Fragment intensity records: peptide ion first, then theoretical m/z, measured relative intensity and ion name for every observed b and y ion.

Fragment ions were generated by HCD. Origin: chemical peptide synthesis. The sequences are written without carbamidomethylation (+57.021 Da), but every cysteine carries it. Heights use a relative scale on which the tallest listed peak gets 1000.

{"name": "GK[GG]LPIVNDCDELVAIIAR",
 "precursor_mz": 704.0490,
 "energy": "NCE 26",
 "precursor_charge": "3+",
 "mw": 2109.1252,
 "mz": [175.119, 246.156, 300.167, 321.719, 359.240, 378.261, 413.251, 472.324, 476.267, 510.303, 543.361, 556.282, 580.311, 613.795, 623.388, 637.824, 642.430, 678.317, 694.846, 722.456, 734.859, 744.380, 755.514, 784.393, 819.911, 836.499, 849.448, 876.453, 884.556, 905.990, 951.526, 999.583, 1111.556, 1159.614, 1226.583, 1274.641, 1355.626, 1388.684, 1468.710, 1487.752],
 "ab": [50, 100, 140, 30, 260, 20, 480, 330, 20, 30, 1000, 30, 40, 30, 200, 10, 800, 160, 110, 270, 160, 70, 270, 70, 50, 50, 470, 20, 130, 110, 50, 160, 10, 70, 30, 50, 90, 30, 30, 10],
 "ann": ["y1", "y2", "b2", "y6^2", "y3", "y7^2", "b3", "y4", "b8^2", "b4", "y5", "b9^2", "y10^2", "b10^2", "b5", "y11^2", "y6", "b11^2", "y12^2", "b6", "b12^2", "y13^2", "y7", "b13^2", "b14^2", "b7", "y15^2", "b15^2", "y8", "y16^2", "b8", "y9", "b9", "y10", "b10", "y11", "b11", "y12", "b12", "y13"]}

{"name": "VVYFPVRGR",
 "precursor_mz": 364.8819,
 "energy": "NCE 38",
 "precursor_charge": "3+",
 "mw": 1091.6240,
 "mz": [175.119, 199.144, 232.140, 244.159, 292.685, 366.219, 388.242, 447.751, 487.310, 497.285, 584.363, 731.431, 894.494],
 "ab": [183, 146, 183, 24, 1000, 634, 37, 585, 61, 183, 756, 122, 37],
 "ann": ["y1", "b2", "y2", "y4^2", "y5^2", "y6^2", "y3", "y7^2", "y4", "y8^2", "y5", "y6", "y7"]}

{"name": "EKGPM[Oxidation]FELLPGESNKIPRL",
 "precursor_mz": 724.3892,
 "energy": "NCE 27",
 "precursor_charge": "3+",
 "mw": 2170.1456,
 "mz": [132.102, 258.145, 313.721, 315.166, 370.742, 385.256, 414.259, 418.186, 474.728, 478.780, 498.340, 507.291, 531.270, 555.817, 612.359, 626.435, 668.901, 706.323, 733.422, 740.478, 806.956, 827.510, 835.365, 880.474, 893.956, 929.001, 948.450, 956.552, 957.511, 1013.574, 1061.534, 1110.627, 1223.711, 1336.795],
 "ab": [20, 40, 20, 50, 30, 230, 100, 30, 40, 20, 150, 30, 10, 1000, 90, 60, 40, 20, 50, 60, 70, 110, 40, 20, 20, 50, 110, 30, 190, 80, 120, 440, 30, 10],
 "ann": ["y1", "b2", "y5^2", "b3", "y6^2", "y3", "y7^2", "b7^2", "b8^2", "y8^2", "y4", "y9^2", "b9^2", "y10^2", "y11^2", "y5", "y12^2", "b6", "y13^2", "y6", "y14^2", "y7", "b7", "y15^2", "b16^2", "y16^2", "b8", "y8", "y17^2", "y9", "b9", "y10", "y11", "y12"]}

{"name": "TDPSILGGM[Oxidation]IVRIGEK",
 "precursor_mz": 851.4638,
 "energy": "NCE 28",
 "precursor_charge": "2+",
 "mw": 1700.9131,
 "mz": [147.113, 401.167, 514.251, 602.362, 627.335, 651.384, 743.427, 1018.571, 1075.593, 1188.677],
 "ab": [25, 25, 50, 50, 50, 25, 1000, 50, 200, 150],
 "ann": ["y1", "b4", "b5", "y5", "b6", "y12^2", "y14^2", "y9", "y10", "y11"]}

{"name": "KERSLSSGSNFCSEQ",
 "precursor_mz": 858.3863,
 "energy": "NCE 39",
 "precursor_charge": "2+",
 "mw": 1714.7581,
 "mz": [147.076, 276.119, 363.151, 394.717, 414.246, 423.227, 466.743, 501.278, 523.182, 523.765, 597.299, 614.362, 677.314, 701.394, 788.426, 845.448, 932.480, 1046.522, 1193.591],
 "ab": [1000, 70, 60, 30, 110, 40, 110, 100, 50, 280, 140, 100, 30, 70, 60, 130, 120, 470, 140],
 "ann": ["y1", "y2", "y3", "b7^2", "b3", "b8^2", "b9^2", "b4", "y4", "b10^2", "b11^2", "b5", "b12^2", "b6", "b7", "b8", "b9", "b10", "b11"]}

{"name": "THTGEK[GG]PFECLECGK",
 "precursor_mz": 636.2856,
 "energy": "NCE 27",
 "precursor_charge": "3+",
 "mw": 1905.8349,
 "mz": [147.113, 204.134, 239.114, 340.162, 364.165, 384.685, 433.212, 493.208, 506.746, 526.226, 570.247, 571.267, 606.292, 651.283, 691.316, 766.322, 768.363, 784.348, 834.871, 852.361, 895.365, 903.401, 1012.485, 1042.433, 1139.486],
 "ab": [110, 120, 940, 180, 310, 210, 80, 260, 250, 190, 680, 250, 310, 70, 250, 790, 520, 150, 530, 60, 720, 70, 70, 280, 1000],
 "ann": ["y1", "y2", "b2", "b3", "y3", "b6^2", "b7^2", "y4", "b8^2", "b5", "y9^2", "b9^2", "y5", "b10^2", "y10^2", "y6", "b6", "y12^2", "y13^2", "b13^2", "y7", "y14^2", "b8", "y8", "y9"]}

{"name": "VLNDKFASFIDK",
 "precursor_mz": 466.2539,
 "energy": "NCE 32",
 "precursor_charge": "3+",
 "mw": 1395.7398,
 "mz": [147.113, 213.160, 261.650, 262.140, 375.224, 478.266, 522.292, 535.779, 592.801, 609.324, 649.343, 680.361, 717.393, 827.430, 955.525, 1070.552, 1184.595],
 "ab": [700, 380, 40, 930, 390, 190, 240, 190, 670, 570, 520, 770, 50, 1000, 240, 180, 40],
 "ann": ["y1", "b2", "y4^2", "y2", "y3", "y8^2", "y4", "y9^2", "y10^2", "y5", "y11^2", "y6", "b6", "y7", "y8", "y9", "y10"]}

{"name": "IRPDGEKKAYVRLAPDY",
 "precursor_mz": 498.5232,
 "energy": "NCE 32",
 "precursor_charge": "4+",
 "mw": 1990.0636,
 "mz": [182.081, 270.192, 297.108, 394.161, 462.767, 471.937, 482.272, 498.285, 509.632, 533.311, 539.294, 565.662, 579.817, 598.327, 604.004, 629.351, 668.336, 796.431, 799.462],
 "ab": [430, 43, 21, 43, 183, 65, 118, 151, 54, 731, 21, 32, 32, 54, 1000, 11, 140, 129, 21],
 "ann": ["y1", "b2", "y2", "y3", "b8^2", "b12^3", "b4", "b9^2", "b13^3", "b14^3", "b5", "b15^3", "b10^2", "y10^2", "b16^3", "b11^2", "b6", "b7", "b14^2"]}

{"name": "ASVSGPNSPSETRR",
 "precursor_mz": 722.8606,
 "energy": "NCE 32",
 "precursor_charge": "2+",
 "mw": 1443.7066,
 "mz": [159.076, 175.119, 258.145, 345.177, 416.717, 432.268, 522.265, 550.776, 594.292, 613.294, 643.826, 687.342, 700.326, 745.395, 832.427, 1043.523, 1100.544, 1187.576, 1270.602],
 "ab": [200, 800, 90, 90, 50, 420, 560, 640, 1000, 70, 380, 250, 180, 400, 80, 180, 70, 220, 310],
 "ann": ["b2", "y1", "b3", "b4", "y7^2", "y3", "y9^2", "y10^2", "y11^2", "b7", "y12^2", "y13^2", "b8", "y6", "y7", "y9", "y10", "y11", "b13"]}

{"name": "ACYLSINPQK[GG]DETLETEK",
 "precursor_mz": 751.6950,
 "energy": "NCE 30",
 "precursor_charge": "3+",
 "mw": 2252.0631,
 "mz": [147.113, 232.075, 276.155, 377.203, 395.138, 506.246, 508.222, 595.254, 603.796, 619.330, 645.319, 667.825, 708.339, 716.352, 720.377, 773.373, 829.915, 849.420, 873.431, 874.420, 929.973, 964.447, 1011.505, 1206.585, 1334.643, 1431.696, 1545.739, 1745.855],
 "ab": [70, 690, 50, 150, 240, 90, 40, 30, 40, 80, 10, 50, 50, 1000, 110, 250, 40, 100, 100, 40, 110, 250, 110, 140, 30, 250, 50, 20],
 "ann": ["y1", "b2", "y2", "y3", "b3", "y4", "b4", "b5", "y9^2", "y5", "b10^2", "y10^2", "b6", "y11^2", "y6", "y12^2", "y13^2", "y7", "y14^2", "b14^2", "y15^2", "y8", "y16^2", "y9", "y10", "y11", "y12", "y14"]}

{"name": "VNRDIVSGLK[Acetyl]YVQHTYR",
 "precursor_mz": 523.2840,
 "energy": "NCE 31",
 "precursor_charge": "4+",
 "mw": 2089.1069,
 "mz": [175.119, 243.127, 288.648, 299.669, 338.182, 349.203, 370.220, 379.533, 392.719, 402.212, 417.228, 436.235, 439.230, 465.246, 483.743, 485.247, 568.796, 576.289, 598.331, 625.338, 626.339, 653.849, 664.353, 697.365, 704.347, 746.899, 784.431, 803.416, 841.453, 954.537, 966.479, 1136.585],
 "ab": [80, 70, 30, 30, 60, 20, 20, 30, 20, 60, 80, 20, 140, 50, 220, 400, 510, 250, 940, 150, 50, 320, 100, 1000, 330, 20, 50, 280, 100, 20, 480, 100],
 "ann": ["y1", "b4^2", "y4^2", "b5^2", "y2", "b6^2", "b3", "y8^3", "b7^2", "y6^2", "y9^3", "y10^3", "y3", "y11^3", "y7^2", "b4", "y8^2", "y4", "b5", "y9^2", "y15^3", "y10^2", "y16^3", "y11^2", "y5", "y12^2", "b7", "y6", "b8", "b9", "y7", "y8"]}

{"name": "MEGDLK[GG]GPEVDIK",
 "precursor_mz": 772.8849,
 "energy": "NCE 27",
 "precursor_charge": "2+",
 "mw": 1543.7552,
 "mz": [147.113, 260.197, 261.090, 318.112, 375.224, 433.139, 474.292, 500.277, 546.223, 556.819, 603.335, 614.333, 642.843, 700.388, 707.365, 757.409, 788.361, 845.382, 999.547, 1071.478, 1112.631, 1170.546, 1227.658, 1284.679, 1285.573, 1398.657, 1413.722],
 "ab": [120, 270, 150, 40, 160, 180, 70, 60, 70, 90, 20, 40, 150, 180, 80, 1000, 320, 70, 360, 30, 120, 60, 50, 170, 140, 40, 20],
 "ann": ["y1", "y2", "b2", "b3", "y3", "b4", "y4", "y8^2", "b5", "y9^2", "y5", "y10^2", "y11^2", "y6", "y12^2", "y7", "b6", "b7", "y8", "b9", "y9", "b10", "y10", "y11", "b11", "b12", "y12"]}